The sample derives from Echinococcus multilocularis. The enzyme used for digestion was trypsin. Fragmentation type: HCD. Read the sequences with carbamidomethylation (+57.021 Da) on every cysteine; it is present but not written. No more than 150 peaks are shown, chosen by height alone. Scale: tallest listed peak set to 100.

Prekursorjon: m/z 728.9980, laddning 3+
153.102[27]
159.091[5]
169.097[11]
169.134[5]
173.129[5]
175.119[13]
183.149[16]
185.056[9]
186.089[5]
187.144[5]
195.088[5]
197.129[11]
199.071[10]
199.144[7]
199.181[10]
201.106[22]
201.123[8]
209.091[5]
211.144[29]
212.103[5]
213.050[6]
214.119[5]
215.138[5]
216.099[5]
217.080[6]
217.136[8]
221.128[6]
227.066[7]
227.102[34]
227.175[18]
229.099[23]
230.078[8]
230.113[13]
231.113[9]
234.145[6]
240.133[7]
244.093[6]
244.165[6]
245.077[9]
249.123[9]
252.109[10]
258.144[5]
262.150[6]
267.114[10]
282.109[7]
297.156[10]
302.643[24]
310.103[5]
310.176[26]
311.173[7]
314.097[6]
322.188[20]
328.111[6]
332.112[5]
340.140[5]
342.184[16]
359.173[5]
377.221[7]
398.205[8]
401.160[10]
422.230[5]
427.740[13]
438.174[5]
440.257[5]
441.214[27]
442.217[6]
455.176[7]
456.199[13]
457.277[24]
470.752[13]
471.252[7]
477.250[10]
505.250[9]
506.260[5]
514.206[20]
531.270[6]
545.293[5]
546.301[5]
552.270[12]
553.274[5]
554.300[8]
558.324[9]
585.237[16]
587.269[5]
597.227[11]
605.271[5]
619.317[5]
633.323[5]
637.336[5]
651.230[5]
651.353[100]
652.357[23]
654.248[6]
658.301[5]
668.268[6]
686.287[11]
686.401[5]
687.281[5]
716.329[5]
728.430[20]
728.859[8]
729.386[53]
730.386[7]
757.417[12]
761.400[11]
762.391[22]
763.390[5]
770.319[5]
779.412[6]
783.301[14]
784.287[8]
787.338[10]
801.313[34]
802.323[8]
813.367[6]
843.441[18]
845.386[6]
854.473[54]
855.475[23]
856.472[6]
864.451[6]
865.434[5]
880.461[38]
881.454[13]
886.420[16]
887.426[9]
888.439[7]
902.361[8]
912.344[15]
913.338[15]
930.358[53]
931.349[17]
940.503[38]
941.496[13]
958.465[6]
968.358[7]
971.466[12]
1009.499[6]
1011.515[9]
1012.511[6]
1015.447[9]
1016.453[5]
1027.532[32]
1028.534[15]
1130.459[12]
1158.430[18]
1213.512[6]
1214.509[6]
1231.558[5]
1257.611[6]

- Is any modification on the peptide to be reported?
  No, there is none to report.

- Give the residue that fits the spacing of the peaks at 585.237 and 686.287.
  A residue mass of 101.048, that of threonine (T), matches the observed gap of 101.050.

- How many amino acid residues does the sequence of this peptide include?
  The peptide is 18 residues long.

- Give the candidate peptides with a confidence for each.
  FGHNETDEPMFTQPLMYK
Match probability: 0.99

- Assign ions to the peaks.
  [(310.176, "y2"), (342.184, "int PLM"), (401.160, "b7(2+)"), (438.174, "int GHNE"), (441.214, "y3"), (442.217, "y3 13C"), (456.199, "b4"), (505.250, "int PLMY"), (514.206, "b9(2+)"), (554.300, "y4"), (585.237, "b5"), (605.271, "int PMFTQ"), (619.317, "y10-H2O(2+)"), (651.353, "y5"), (652.357, "y5 13C"), (668.268, "b6-H2O"), (686.287, "b6"), (762.391, "y6-NH3"), (763.390, "y6-NH3 13C"), (779.412, "y6"), (783.301, "b7-H2O"), (784.287, "b7-NH3"), (801.313, "b7"), (802.323, "b7 13C"), (880.461, "y7"), (902.361, "a8"), (912.344, "b8-H2O"), (930.358, "b8"), (1027.532, "y8"), (1028.534, "y8 13C")]
Likely interfering peptide: MPAPFENVEDTVPAQTPAAAK [z=3] - b2 229.099, y5 457.277, y6 558.324, y8 757.417, y9 854.473, b9 1015.447